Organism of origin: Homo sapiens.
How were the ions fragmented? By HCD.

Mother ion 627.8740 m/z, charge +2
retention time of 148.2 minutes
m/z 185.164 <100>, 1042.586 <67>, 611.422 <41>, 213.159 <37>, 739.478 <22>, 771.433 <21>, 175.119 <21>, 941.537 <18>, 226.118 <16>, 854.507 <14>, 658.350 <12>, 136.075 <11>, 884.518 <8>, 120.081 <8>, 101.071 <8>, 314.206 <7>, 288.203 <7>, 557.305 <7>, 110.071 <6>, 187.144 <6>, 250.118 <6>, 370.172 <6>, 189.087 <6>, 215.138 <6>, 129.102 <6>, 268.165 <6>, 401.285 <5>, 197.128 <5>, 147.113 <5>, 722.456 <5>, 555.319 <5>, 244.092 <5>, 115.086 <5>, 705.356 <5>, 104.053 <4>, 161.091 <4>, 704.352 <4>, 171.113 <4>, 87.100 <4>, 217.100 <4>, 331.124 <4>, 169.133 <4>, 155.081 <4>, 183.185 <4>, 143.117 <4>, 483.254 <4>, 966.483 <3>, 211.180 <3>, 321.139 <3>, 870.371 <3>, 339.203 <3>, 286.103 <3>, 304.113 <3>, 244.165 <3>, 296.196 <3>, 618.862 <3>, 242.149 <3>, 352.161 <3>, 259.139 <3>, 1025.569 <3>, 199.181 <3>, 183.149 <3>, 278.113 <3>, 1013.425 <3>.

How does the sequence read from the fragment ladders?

The 2+ precursor ion, m/z 627.8740, has neutral mass 1253.733 Da.

y ladder, read from the C-terminal end, beginning with water plus a proton (19.018):
y1 175.119: +156.101 = R
y2 288.203: +113.084 = L/I
y3 401.285: +113.082 = L/I
y5 611.422: +210.137 = a gap, perhaps L/I + P
y6 739.478: +128.056 = Q
y7 854.507: +115.029 = D
y8 941.537: +87.030 = S
y9 1042.586: +101.049 = T
Last y ion to whole peptide (MH+): 212.15 = a gap, perhaps L/I + V

b series, read from the N-terminus, starting from a proton (1.007):
b2 213.159: +212.152 = a gap, perhaps L/I + V
b3 314.206: +101.047 = T

Reading, N- to C-terminus: [212.152]TSDQ[210.137]LLR (unresolved stretches are given as masses). L = Leu or Ile.

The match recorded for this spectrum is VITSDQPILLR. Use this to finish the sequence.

212.152 = VI (calculated 212.152)
210.137 = PI (calculated 210.137)
Its calculated mass is 1253.734 Da, and the precursor gives 1253.733.

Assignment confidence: 0.99
Peaks accounted for:
101.071	imm. Q
161.091	int TS-CO
175.119	y1
185.164	a2
187.144	int IT-CO
189.087	int TS
197.128	int IT-H2O
213.159	b2
215.138	int IT
226.118	int QP
244.092	int DQ
286.103	int TSD-H2O
288.203	y2
296.196	b3-H2O
304.113	int TSD
314.206	b3
331.124	int SDQ
339.203	int QPI
401.285	y3
611.422	y5
618.862	parent-H2O++
722.456	y6-NH3
739.478	y6
854.507	y7
941.537	y8
1025.569	y9-NH3
1042.586	y9